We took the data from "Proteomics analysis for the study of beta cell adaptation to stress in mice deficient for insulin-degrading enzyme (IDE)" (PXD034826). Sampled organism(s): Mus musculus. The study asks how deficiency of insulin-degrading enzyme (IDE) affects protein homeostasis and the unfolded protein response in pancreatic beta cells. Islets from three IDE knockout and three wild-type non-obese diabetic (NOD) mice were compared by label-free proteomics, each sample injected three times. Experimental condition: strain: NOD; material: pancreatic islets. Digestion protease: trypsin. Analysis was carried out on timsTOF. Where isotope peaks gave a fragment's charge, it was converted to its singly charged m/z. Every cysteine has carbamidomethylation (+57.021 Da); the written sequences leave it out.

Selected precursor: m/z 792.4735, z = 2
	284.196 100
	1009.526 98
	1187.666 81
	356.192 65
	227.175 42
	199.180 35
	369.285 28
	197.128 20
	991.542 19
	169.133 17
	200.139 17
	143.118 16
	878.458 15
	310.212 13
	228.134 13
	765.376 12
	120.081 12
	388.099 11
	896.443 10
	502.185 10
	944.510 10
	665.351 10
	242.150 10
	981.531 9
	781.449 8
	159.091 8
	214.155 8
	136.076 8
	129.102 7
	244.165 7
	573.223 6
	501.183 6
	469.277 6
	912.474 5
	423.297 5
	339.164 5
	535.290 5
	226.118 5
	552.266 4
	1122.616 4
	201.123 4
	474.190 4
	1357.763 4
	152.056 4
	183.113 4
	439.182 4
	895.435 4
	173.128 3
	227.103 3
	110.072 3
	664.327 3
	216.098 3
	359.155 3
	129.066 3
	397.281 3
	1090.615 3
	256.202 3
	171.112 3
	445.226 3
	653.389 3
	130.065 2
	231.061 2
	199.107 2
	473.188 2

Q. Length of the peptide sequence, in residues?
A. A total of 14 residues.

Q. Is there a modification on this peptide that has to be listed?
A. No, nothing to report.

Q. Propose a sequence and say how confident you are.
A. ILGIPVIITEQYPK
Confidence: 99%
Lower-ranked matches: -

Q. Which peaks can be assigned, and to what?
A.
y2+ +PK: 244.165
y4+ +QY: 535.290
y5+ +E: 664.327
y6+ +T: 765.376
y7+ +I: 878.458
y8+ +I: 991.542
y9+ +V: 1090.615
y10+ +P: 1187.666
y12+ +GI: 1357.763
b2+ +IL: 227.175
b3+ +G: 284.196
b4+ +I: 397.281
y1-H2O+: 129.102
a2+: 199.180
a3+: 256.202
a4+: 369.285
internal-LG-CO: 143.118
internal-PV-CO: 169.133
internal-LG: 171.112
internal-PV: 197.128
internal-IPV: 310.212
internal-TEQ: 359.155
internal-IPVI: 423.297
internal-PVIITE: 653.389
imm(Y): 136.076

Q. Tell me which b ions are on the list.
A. b2, b3 and b4.

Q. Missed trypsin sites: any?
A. No site was missed.

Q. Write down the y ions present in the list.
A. y2, y4, y5, y6, y7, y8, y9, y10 and y12.

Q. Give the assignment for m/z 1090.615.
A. The ion y9+ gives the peak at m/z 1090.615; it corresponds to the last 9 residues (VIITEQYPK), charge 1+.